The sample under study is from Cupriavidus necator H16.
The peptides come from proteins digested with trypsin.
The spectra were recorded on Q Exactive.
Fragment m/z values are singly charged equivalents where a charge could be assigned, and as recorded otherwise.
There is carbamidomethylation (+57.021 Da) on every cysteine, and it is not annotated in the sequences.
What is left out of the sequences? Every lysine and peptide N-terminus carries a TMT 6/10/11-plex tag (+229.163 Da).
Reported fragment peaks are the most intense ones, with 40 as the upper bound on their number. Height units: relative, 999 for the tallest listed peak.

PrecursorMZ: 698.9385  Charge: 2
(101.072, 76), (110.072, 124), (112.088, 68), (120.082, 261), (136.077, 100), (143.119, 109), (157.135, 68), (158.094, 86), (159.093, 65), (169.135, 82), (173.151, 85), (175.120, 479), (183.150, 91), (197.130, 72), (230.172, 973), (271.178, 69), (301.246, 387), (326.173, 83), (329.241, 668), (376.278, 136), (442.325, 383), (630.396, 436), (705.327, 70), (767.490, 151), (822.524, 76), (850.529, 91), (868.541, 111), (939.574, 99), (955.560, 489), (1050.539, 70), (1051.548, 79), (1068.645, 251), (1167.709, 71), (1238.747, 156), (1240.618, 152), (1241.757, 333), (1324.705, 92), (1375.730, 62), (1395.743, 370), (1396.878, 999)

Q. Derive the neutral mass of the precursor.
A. First m/z − 1.00728, then × 2: 1395.862 Da.

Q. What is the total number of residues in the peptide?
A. The peptide has 11 residues.

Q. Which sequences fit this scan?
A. VLPIDTAVALR
Confidence: almost certain, 99%

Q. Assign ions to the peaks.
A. 112.088 is imm(R-NH3) | 158.094 is y1-NH3 | 175.120 is y1 | 230.172 is intact tag | 271.178 is y2-NH3 | 301.246 is a1 | 326.173 is PID internal | 329.241 is b1 | 442.325 is b2 | 630.396 is y6 | 767.490 is b5 | 850.529 is b6-H2O | 868.541 is b6 | 939.574 is b7 | 955.560 is y9 | 1068.645 is y10 | 1396.878 is parent

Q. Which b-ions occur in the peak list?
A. b1, b2, b5, b6 and b7.

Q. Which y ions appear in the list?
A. y1, y6, y9 and y10.

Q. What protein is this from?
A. Plasmid stability protein StbB (stbB1, Q0K6C1), residues 81 to 91 (other genes whose proteins hold it: 1).